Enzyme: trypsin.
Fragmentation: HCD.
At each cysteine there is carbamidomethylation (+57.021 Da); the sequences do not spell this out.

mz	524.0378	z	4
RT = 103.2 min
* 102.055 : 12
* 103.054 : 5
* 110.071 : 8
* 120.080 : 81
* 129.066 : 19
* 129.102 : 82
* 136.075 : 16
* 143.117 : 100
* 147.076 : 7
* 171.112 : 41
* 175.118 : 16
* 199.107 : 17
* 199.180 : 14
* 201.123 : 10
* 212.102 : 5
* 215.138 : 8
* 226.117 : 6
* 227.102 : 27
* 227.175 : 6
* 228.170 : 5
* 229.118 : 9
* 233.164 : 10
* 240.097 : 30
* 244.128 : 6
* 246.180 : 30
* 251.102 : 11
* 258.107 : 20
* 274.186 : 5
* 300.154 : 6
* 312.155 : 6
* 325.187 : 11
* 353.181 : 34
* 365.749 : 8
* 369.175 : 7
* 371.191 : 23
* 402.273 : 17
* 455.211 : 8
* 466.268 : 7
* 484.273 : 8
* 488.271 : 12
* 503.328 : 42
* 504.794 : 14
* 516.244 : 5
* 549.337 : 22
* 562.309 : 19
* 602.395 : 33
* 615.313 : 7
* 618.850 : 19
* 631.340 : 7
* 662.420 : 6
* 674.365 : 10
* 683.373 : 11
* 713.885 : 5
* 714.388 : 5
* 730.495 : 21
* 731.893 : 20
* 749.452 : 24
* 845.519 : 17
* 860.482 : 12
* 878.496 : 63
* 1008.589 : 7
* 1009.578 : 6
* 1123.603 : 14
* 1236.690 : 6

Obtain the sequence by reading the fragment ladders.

For precursor m/z 524.0378 and charge 4+: neutral mass 2092.122 Da.

Series: y; read from: C-terminus; start: water plus a proton (19.018):
y1 175.118: +156.100 = R
y2 274.186: +99.068 = V
y4 503.328: +229.142 = a gap that fits K + T (order open)
y5 602.395: +99.067 = V
y6 730.495: +128.100 = K
y7 845.519: +115.024 = D
y8 1008.589: +163.070 = Y
y9 1123.603: +115.014 = D
y10 1236.690: +113.087 = L/I
Interval from the last y ion to the full peptide (MH+): 856.44 = an unresolved gap

The b series is read from the N-terminus and starts from a proton (1.007):
b2 258.107: +257.100 = a gap that fits A + W, or C(+57.02) + P, or E + Q (order open)
b3 371.191: +113.084 = L/I
b4 484.273: +113.082 = L/I
b5 631.340: +147.067 = F

Across the two ladders, b 631.340 to the complement of y 1236.690: 226.11 = a gap that fits E + P (order open)

Partial sequence: <gap 257.100>LLF<gap 226.11>LDYDKV<gap 229.142>VR. L is written for L/I.

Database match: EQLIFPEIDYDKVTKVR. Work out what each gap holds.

EQ accounts for the 257.100 gap (calc. 257.101).
PE accounts for the 226.11 gap (calc. 226.095).
TK accounts for the 229.142 gap (calc. 229.143).
The peptide's calculated mass is 2092.120 Da.

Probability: 99%
Labelled peaks:
102.06,a1
120.08,immonium F
136.08,immonium Y
175.12,y1
199.11,PE-CO internal
199.18,LI-CO internal
201.12,VT internal
227.10,PE internal
227.18,LI internal
228.17,KV internal
229.12,ID internal
240.10,b2-H2O
244.13,DK internal
258.11,b2
274.19,y2
353.18,b3-H2O
365.75,y6++
371.19,b3
455.21,PEID internal
466.27,b4-H2O
484.27,b4
488.27,y12+++
503.33,y4
504.79,y8++
562.31,y9++
602.40,y5
618.85,y10++
631.34,b5
674.37,y11-H2O++
683.37,y11++
730.50,y6
731.89,y12++
845.52,y7
1008.59,y8
1123.60,y9
1236.69,y10